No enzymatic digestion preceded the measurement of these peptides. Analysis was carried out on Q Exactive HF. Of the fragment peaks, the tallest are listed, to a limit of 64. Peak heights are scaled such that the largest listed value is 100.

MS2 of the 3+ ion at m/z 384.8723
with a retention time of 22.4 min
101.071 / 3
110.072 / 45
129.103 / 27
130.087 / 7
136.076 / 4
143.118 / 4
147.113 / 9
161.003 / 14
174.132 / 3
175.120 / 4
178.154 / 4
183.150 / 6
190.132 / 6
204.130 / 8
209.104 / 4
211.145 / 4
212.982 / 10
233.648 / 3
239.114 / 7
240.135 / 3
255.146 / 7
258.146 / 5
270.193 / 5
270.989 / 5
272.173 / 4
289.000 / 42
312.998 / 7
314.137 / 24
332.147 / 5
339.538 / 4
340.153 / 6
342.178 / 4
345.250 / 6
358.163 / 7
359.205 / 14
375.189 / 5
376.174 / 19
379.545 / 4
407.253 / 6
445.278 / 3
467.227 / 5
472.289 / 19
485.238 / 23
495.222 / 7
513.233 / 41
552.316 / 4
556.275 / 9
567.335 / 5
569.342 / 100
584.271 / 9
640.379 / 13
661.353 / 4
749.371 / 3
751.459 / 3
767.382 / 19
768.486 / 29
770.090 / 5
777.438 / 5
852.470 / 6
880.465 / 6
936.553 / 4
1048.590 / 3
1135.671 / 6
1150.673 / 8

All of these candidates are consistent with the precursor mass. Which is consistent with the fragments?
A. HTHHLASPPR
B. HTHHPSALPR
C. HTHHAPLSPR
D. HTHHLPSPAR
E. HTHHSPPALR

HTHHAPLSPR, option C. Matched fragment ions of the b and y series: 7 for A, 7 for B, 11 for C, 6 for D and 6 for E.

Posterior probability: 99%
Ions assigned: 110.072: immonium H, 175.120: y1, 183.150: internal-PL-CO, 209.104: internal-HA, 211.145: internal-PL, 239.114: b2, 255.146: y2-NH3, 272.173: y2, 342.178: y3-NH3, 358.163: b3-H2O, 359.205: y3, 376.174: b3, 472.289: y4, 485.238: a4, 495.222: b4-H2O, 513.233: b4, 552.316: y5-NH3, 556.275: a5, 569.342: y5, 584.271: b5, 640.379: y6, 777.438: y7